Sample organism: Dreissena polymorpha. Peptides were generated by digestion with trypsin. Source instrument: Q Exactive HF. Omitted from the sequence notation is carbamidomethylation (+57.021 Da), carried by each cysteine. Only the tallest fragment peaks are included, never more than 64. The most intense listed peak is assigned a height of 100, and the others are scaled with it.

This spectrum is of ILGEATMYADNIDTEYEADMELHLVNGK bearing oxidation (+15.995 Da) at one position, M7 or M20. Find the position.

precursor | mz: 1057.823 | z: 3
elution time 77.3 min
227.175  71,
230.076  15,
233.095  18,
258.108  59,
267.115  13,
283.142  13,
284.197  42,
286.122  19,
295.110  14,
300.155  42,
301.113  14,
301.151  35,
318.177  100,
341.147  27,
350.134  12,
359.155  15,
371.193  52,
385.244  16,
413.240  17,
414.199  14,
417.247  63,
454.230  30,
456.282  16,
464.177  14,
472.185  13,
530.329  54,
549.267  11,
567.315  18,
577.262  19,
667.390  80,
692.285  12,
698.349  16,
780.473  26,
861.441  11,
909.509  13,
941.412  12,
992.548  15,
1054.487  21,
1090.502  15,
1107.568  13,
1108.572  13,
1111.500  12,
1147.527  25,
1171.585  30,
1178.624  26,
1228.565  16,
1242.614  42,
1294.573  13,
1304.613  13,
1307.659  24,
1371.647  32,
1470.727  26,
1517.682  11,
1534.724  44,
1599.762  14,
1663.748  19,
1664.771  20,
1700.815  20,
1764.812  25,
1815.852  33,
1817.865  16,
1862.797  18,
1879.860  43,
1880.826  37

The residue carrying it is M20: ILGEATMYADNIDTEYEADM[Oxidation]ELHLVNGK. y11 at 1242.614, y12 at 1371.647 and y13 at 1534.724 can be explained by M20 but not by M7.

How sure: almost certain
Fragment matches: 318.177 is y3, 667.390 is y6, 227.175 is b2, 417.247 is y4, 258.108 is internal-GEA, 530.329 is y5, 371.193 is internal-LGEA, 1534.724 is y13, 300.155 is internal-LGE, 284.197 is b3, 1242.614 is y11, 301.151 is y3-NH3, 1815.852 is y16-CH4SO, 1371.647 is y12, 1171.585 is y10, 1470.727 is y13-CH4SO, 780.473 is y7, 1178.624 is y11-CH4SO, 1764.812 is y15, 1307.659 is y12-CH4SO, 1700.815 is y15-CH4SO, 233.095 is internal-TM, 1862.797 is y16-NH3, 567.315 is b6-H2O, 413.240 is b4, 385.244 is a4, 698.349 is b7-H2O, 992.548 is y9-CH4SO, 359.155 is internal-GEAT, 230.076 is internal-DN, 301.113 is internal-ADN, 464.177 is internal-YADN, 1599.762 is y14-CH4SO, 295.110 is internal-MY, 414.199 is internal-ADNI, 909.509 is y8, 267.115 is internal-MY-CO, 350.134 is internal-YAD, 1111.500 is y19(2+), 1517.682 is y13-NH3